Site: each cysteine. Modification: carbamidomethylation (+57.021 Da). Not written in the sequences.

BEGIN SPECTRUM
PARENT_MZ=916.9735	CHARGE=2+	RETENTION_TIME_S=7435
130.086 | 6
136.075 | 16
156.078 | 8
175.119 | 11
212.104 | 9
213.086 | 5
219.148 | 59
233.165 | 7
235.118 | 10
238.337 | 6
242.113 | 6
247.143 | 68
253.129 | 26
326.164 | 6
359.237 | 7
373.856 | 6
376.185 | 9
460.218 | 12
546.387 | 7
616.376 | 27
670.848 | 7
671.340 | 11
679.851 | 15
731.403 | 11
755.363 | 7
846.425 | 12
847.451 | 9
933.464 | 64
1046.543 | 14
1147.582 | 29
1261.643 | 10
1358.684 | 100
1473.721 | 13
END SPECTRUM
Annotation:
175.119,y1 +R
359.237,y3 +AL
616.376,y6 +GTV
731.403,y7 +D
846.425,y8 +D
933.464,y9 +S
1046.543,y10 +L
1147.582,y11 +T
1261.643,y12 +N
1358.684,y13 +P
679.851,y13^2
1473.721,y14 +D
247.143,b2 +VF
670.848,y13-18^2
671.340,y13-17^2
219.148,a2
212.104,internal PN
213.086,internal DP
376.185,internal FLD
Match: VFLDPNTLSDDGTVALR, near certain
Modified residues: none
Molecular formula: C80H129N21O28
Mass error: +0.5 ppm
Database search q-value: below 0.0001
Source protein: Prolyl endopeptidase (Prep, Q9QUR6)
Residues: 112-128
Organism: Mus musculus
Precursor neutral mass: 1831.932 Da
Residues whose order the peaks leave open: V1-F2, G12-V14, A15-L16

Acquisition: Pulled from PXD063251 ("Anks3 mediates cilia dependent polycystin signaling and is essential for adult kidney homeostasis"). organism=Mus musculus. Sample details: strain: Pkd1 flox/flox; Pax8rtTA; TetOCre; material: primary kidney cell culture; extract: anti-Anks3 immunoprecipitate, 75 kDa gel band. For digestion, trypsin was used. The data come from Q Exactive Plus.